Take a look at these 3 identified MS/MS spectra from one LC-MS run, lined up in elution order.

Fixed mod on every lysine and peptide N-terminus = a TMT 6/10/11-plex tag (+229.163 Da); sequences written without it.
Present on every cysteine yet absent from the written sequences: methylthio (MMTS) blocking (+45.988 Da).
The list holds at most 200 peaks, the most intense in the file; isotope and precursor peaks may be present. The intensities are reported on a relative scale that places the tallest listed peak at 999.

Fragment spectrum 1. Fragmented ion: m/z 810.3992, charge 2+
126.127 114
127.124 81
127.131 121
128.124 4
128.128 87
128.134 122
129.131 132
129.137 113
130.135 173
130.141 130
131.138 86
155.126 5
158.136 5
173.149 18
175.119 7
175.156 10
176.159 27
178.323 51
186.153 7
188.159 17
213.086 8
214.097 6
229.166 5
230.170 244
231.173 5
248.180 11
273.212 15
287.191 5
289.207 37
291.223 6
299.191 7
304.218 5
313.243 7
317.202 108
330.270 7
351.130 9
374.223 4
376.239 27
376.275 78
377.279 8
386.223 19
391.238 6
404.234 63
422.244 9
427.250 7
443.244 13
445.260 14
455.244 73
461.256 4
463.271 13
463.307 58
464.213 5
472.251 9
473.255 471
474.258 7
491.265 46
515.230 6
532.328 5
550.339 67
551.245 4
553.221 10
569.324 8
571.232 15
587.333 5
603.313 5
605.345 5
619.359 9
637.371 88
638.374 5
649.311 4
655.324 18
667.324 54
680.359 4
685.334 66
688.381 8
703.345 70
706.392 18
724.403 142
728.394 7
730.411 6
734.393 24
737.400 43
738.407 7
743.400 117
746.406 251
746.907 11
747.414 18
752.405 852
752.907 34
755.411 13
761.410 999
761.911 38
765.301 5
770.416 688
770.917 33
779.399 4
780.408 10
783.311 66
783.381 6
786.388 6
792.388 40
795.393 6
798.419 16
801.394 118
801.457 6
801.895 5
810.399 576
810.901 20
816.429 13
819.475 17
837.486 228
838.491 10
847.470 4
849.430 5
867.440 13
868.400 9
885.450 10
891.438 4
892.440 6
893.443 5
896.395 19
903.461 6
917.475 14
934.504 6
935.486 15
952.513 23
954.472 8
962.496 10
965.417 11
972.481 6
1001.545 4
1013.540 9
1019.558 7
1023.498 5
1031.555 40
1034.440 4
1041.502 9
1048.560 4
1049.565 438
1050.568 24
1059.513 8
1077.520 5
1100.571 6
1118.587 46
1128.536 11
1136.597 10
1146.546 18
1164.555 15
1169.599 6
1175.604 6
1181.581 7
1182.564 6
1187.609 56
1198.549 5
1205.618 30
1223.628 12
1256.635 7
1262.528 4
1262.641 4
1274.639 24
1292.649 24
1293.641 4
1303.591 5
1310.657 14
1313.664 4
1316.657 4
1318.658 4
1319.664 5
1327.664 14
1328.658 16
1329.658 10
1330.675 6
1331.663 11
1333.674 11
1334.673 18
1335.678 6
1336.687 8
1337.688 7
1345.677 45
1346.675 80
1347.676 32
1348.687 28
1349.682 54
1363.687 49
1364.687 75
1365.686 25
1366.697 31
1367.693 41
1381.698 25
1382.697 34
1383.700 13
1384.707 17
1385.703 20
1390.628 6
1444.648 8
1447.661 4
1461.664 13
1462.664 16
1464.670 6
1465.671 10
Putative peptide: SSS[Phospho]PDLSSSSK
Confidence in the match: almost certain
Theoretical neutral mass: 1618.7857 Da | Bond coverage: 10 of 10 | Protein's organism: Mus musculus
Matched peaks: 126.127 (reporter ion); 127.124 (reporter ion); 127.131 (reporter ion); 128.124 (reporter ion); 128.128 (reporter ion); 128.134 (reporter ion); 129.131 (reporter ion); 129.137 (reporter ion); 130.135 (reporter ion); 130.141 (reporter ion); 131.138 (reporter ion); 213.086 (internal-PD); 230.170 (tag ion); 231.173 (tag ion M+1); 289.207 (a1); 317.202 (b1); 376.239 (a2); 376.275 (y1); 377.279 (y1 M+1); 386.223 (b2-H2O); 404.234 (b2); 463.307 (y2); 473.255 (b3-H3PO4); 474.258 (b3-H3PO4 M+1); 532.328 (y3-H2O); 550.339 (y3); 553.221 (b3-H2O); 571.232 (b3); 603.313 (y10-H3PO4^2); 619.359 (y4-H2O); 637.371 (y4); 638.374 (y4 M+1); 685.334 (b5-H3PO4); 706.392 (y5-H2O); 724.403 (y5); 761.410 (p-H3PO4^2); 761.911 (p-H3PO4^2 M+1); 765.301 (b5-H2O); 783.311 (b5); 798.419 (b6-H3PO4); 801.394 (p-H2O^2); 801.895 (p-H2O^2 M+1); 810.399 (p^2); 810.901 (p^2 M+1); 819.475 (y6-H2O); 837.486 (y6); 838.491 (y6 M+1); 868.400 (a6); 885.450 (b7-H3PO4); 896.395 (b6); 934.504 (y7-H2O); 935.486 (y7-NH3); 952.513 (y7); 965.417 (b7-H2O); 972.481 (b8-H3PO4); 1031.555 (y8-H2O); 1049.565 (y8); 1050.568 (y8 M+1); 1059.513 (b9-H3PO4); 1118.587 (y9-H3PO4); 1146.546 (b10-H3PO4); 1198.549 (y9-H2O); 1205.618 (y10-H3PO4); 1303.591 (y10)

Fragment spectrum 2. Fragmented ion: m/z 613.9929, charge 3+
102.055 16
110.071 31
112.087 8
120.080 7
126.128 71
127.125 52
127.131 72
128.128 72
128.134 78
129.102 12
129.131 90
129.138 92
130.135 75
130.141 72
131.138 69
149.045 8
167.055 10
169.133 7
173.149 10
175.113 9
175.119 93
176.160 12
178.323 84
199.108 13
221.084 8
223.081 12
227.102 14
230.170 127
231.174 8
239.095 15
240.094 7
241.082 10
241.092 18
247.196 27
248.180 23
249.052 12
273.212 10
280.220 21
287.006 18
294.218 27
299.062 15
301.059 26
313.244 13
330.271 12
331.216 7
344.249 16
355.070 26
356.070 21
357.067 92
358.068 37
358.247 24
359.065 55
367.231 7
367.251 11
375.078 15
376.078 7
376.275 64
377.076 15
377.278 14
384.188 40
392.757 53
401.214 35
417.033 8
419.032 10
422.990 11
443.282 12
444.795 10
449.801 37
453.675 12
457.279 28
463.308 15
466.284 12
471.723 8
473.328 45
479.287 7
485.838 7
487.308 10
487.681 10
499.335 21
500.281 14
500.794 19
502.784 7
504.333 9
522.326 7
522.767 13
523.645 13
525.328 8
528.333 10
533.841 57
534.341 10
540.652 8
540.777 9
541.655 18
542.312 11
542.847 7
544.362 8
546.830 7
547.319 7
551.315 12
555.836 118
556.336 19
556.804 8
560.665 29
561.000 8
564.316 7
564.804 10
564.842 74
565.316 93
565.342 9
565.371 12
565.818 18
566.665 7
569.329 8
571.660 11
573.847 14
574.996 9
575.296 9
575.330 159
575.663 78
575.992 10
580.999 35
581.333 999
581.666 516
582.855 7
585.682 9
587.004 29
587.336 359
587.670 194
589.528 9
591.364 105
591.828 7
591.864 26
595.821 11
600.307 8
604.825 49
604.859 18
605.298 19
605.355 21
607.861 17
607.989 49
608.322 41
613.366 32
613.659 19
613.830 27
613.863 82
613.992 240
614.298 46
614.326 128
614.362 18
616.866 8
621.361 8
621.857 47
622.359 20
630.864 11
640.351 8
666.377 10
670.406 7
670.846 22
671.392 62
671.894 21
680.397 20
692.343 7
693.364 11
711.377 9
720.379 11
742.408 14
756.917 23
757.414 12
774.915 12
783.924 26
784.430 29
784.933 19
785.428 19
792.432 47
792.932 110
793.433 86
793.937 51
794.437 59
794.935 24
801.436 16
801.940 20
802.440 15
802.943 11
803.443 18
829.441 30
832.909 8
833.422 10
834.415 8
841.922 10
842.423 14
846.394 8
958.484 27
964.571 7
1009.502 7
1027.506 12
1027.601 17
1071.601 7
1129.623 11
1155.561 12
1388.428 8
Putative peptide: KQS[Phospho]ESEIVPER
Confidence in the match: almost certain
Theoretical neutral mass: 1838.9545 Da | Bond coverage: 8 of 10 | Protein's organism: Mus musculus
Matched peaks: 102.055 (Imm-E); 112.087 (Imm-R-NH3); 126.128 (reporter ion); 127.125 (reporter ion); 127.131 (reporter ion); 128.128 (reporter ion); 128.134 (reporter ion); 129.131 (reporter ion); 129.138 (reporter ion); 130.135 (reporter ion); 130.141 (reporter ion); 131.138 (reporter ion); 175.119 (y1); 199.108 (internal-PE-CO); 227.102 (internal-PE); 230.170 (tag ion); 231.174 (tag ion M+1); 294.218 (b1^2); 358.247 (b2^2); 384.188 (y3-NH3); 392.757 (b3-H3PO4^2); 401.214 (y3); 457.279 (b4-H3PO4^2); 500.281 (y4); 500.794 (b5-H3PO4^2); 540.777 (b5-H2O^2); 565.316 (b6-H3PO4^2); 565.818 (b6-H3PO4^2 M+1); 581.333 (p-H3PO4^3); 581.666 (p-H3PO4^3 M+1); 605.298 (b6-H2O^2); 607.989 (p-H2O^3); 608.322 (p-H2O^3 M+1); 613.992 (p^3); 614.326 (p^3 M+1); 621.857 (b7-H3PO4^2); 622.359 (b7-H3PO4^2 M+1); 670.846 (b7^2); 671.392 (b8-H3PO4^2); 671.894 (b8-H3PO4^2 M+1); 711.377 (b8-H2O^2); 720.379 (b8^2); 742.408 (y6); 829.441 (y7); 833.422 (b10^2); 958.484 (y8); 1027.506 (y9-H3PO4); 1129.623 (b6-H3PO4); 1155.561 (y10-H3PO4)

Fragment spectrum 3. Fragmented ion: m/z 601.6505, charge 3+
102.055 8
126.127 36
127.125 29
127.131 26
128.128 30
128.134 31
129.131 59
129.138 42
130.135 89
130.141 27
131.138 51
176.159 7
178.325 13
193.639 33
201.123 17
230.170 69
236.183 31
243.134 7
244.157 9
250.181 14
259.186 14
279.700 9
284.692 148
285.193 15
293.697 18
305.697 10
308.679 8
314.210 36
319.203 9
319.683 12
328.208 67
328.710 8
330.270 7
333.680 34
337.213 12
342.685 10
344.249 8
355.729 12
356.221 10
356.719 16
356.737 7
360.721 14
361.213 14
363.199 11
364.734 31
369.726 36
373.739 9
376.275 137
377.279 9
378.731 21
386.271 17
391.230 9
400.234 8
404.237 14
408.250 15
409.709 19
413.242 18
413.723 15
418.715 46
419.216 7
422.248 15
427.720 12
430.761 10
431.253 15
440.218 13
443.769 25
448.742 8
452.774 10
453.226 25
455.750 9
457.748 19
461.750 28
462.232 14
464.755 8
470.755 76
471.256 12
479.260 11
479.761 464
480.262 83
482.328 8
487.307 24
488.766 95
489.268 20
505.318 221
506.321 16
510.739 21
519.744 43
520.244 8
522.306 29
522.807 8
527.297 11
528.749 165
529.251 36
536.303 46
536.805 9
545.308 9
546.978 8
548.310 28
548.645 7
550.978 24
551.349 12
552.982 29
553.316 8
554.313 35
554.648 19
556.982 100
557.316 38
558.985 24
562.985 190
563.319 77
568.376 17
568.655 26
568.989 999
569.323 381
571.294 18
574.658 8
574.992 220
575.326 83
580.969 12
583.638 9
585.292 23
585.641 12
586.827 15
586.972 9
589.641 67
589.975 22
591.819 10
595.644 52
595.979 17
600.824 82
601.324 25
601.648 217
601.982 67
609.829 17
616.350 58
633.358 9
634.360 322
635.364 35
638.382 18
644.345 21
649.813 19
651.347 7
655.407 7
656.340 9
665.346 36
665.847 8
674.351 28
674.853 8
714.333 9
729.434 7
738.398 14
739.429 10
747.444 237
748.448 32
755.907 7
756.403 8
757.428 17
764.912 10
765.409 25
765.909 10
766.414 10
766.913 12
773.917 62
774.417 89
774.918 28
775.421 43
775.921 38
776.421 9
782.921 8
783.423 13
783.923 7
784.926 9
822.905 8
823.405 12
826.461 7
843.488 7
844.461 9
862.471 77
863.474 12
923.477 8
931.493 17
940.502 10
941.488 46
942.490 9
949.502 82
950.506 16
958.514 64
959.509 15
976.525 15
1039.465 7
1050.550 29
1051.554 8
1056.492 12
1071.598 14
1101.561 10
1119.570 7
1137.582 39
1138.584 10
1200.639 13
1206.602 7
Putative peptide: RLS[Phospho]STSDIEEK
Confidence in the match: almost certain
Theoretical neutral mass: 1801.9229 Da | Bond coverage: 10 of 10 | Protein's organism: Mus musculus
Matched peaks: 102.055 (Imm-E); 126.127 (reporter ion); 127.125 (reporter ion); 127.131 (reporter ion); 128.128 (reporter ion); 128.134 (reporter ion); 129.131 (reporter ion); 129.138 (reporter ion); 130.135 (reporter ion); 130.141 (reporter ion); 131.138 (reporter ion); 193.639 (b1^2); 230.170 (tag ion); 243.134 (internal-IE); 244.157 (y2-H2O^2); 250.181 (b2^2); 284.692 (b3-H3PO4^2); 285.193 (b3-H3PO4^2 M+1); 308.679 (y3-H2O^2); 328.208 (b4-H3PO4^2); 328.710 (b4-H3PO4^2 M+1); 333.680 (b3^2); 376.275 (y1); 377.279 (y1 M+1); 378.731 (b5-H3PO4^2); 386.271 (b1); 418.715 (b5-H2O^2); 419.216 (b5-H2O^2 M+1); 422.248 (b6-H3PO4^2); 427.720 (b5^2); 462.232 (b6-H2O^2); 479.761 (b7-H3PO4^2); 480.262 (b7-H3PO4^2 M+1); 482.328 (b2-NH3); 487.307 (y2-H2O); 505.318 (y2); 506.321 (y2 M+1); 519.744 (b7-H2O^2); 520.244 (b7-H2O^2 M+1); 528.749 (b7^2); 529.251 (b7^2 M+1); 536.303 (b8-H3PO4^2); 536.805 (b8-H3PO4^2 M+1); 568.376 (b3-H3PO4); 568.989 (p-H3PO4^3); 569.323 (p-H3PO4^3 M+1); 585.292 (b8^2); 595.644 (p-H2O^3); 595.979 (p-H2O^3 M+1); 601.648 (p^3); 601.982 (p^3 M+1); 616.350 (y3-H2O); 634.360 (y3); 635.364 (y3 M+1); 649.813 (b9^2); 655.407 (b4-H3PO4); 665.346 (b10-H3PO4^2); 665.847 (b10-H3PO4^2 M+1); 714.333 (b10^2); 729.434 (y4-H2O); 747.444 (y4); 748.448 (y4 M+1); 843.488 (b6-H3PO4); 844.461 (y5-H2O); 862.471 (y5); 863.474 (y5 M+1); 931.493 (y6-H2O); 949.502 (y6); 950.506 (y6 M+1); 958.514 (b7-H3PO4); 959.509 (b7-H3PO4 M+1); 1039.465 (b7-NH3); 1050.550 (y7); 1051.554 (y7 M+1); 1056.492 (b7); 1071.598 (b8-H3PO4); 1119.570 (y8-H2O); 1137.582 (y8); 1138.584 (y8 M+1); 1200.639 (b9-H3PO4); 1206.602 (y9-H3PO4)

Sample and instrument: In terms of species, the sample is from Mus musculus. The sample: strain: C57BL/6J; material: quadriceps muscle; extract: TiO2 phosphopeptide enrichment (acetyl-lysine flow-through); sex: female; mixed groups: young, aged, aged + Corylin, pooled reference. Digest: trypsin. The spectra were recorded on Orbitrap Fusion Lumos.